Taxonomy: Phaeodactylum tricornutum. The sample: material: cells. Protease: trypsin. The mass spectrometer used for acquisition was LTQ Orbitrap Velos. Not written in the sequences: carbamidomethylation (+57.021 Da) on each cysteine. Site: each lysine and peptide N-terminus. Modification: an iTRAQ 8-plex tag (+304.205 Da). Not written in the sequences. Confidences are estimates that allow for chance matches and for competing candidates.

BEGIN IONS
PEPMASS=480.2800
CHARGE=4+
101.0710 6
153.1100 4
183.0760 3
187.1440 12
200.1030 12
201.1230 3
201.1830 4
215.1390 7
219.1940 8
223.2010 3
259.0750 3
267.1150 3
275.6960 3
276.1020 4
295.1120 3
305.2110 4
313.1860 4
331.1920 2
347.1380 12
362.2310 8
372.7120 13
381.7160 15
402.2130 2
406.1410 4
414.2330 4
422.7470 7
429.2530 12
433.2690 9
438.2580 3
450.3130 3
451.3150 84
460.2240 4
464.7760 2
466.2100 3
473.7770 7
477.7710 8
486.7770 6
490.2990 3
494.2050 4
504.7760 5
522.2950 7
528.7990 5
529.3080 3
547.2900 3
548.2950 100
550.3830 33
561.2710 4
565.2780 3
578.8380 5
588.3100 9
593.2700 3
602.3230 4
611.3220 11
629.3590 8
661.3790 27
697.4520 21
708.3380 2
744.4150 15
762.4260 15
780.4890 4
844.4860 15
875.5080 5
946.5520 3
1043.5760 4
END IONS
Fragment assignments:
- y(1), 451.3150
- y(2), 550.3830
- y(2)²⁺, 275.6960
- y(3), 697.4520
- y(4), 844.4860
- y(4)²⁺, 422.7470
- y(5)²⁺, 486.7770
- y(6), 1043.5760
- y(6)²⁺, 522.2950
- y(7)²⁺, 578.8380
- y(8)²⁺, 629.3590
- b(1), 362.2310
- b(2), 433.2690
- b(3), 548.2950
- b(4), 661.3790
- b(5), 762.4260
- b(6), 875.5080
- b(7), 946.5520
- y(4)-CH4SO, 780.4890
- y(4)-NH3²⁺, 414.2330
- b(5)-H2O, 744.4150
- int(IT-CO), 187.1440
- int(AQ), 200.1030
- int(IT), 215.1390
- int(M(+15.99)F-CO), 267.1150
- int(QM(+15.99)), 276.1020
- int(M(+15.99)F), 295.1120
- int(IAQ), 313.1860
- int(AQM(+15.99)), 347.1380
- int(AQM(+15.99)F), 494.2050
- Imm-Q, 101.0710
- cleaved tag, 305.2110
Top candidate: GADITIAQM(+15.99)FVK [99%]
Chemical formula: C72[13C]14H144N20[15N]2O24S | Precursor error: +2.8 ppm | Explained intensity: 73% | Protein: Uncharacterized protein (PTTT1_LOCUS9680, A0A8J9SXW6) | Protein positions: 43-54 | Observed mass: 1917.091 Da | Residues whose order the peaks leave open: none